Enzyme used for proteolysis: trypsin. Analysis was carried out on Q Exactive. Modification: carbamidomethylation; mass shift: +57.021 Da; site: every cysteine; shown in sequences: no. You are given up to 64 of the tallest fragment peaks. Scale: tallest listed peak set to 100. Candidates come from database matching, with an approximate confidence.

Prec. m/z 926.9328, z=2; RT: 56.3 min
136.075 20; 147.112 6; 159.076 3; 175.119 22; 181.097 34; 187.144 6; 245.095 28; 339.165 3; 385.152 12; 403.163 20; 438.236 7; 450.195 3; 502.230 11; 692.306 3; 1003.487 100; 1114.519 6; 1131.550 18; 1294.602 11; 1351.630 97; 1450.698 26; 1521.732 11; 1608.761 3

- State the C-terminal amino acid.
  The residue is arginine (R).

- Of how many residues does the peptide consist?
  It has 17 residues.

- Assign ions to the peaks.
  - y_1+, 175.12
- y_6+, 692.31
- y_9+, 1003.49
- y_10+, 1131.55
- y_11+, 1294.60
- y_12+, 1351.63
- y_13+, 1450.70
- y_14+, 1521.73
- y_15+, 1608.76
- b_2+, 245.10
- b_4+, 403.16
- b_5+, 502.23
- y_10-NH3+, 1114.52
- b_2-CH4SO+, 181.10
- b_4-CH4SO+, 339.17
- b_4-H2O+, 385.15
- b_5-CH4SO+, 438.24
- internal SA, 159.08
- Imm-Y, 136.08

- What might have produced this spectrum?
  M[Oxidation]PSAVGYQPTLAEEMGR
Estimated confidence: very high
Lower-ranked matches: -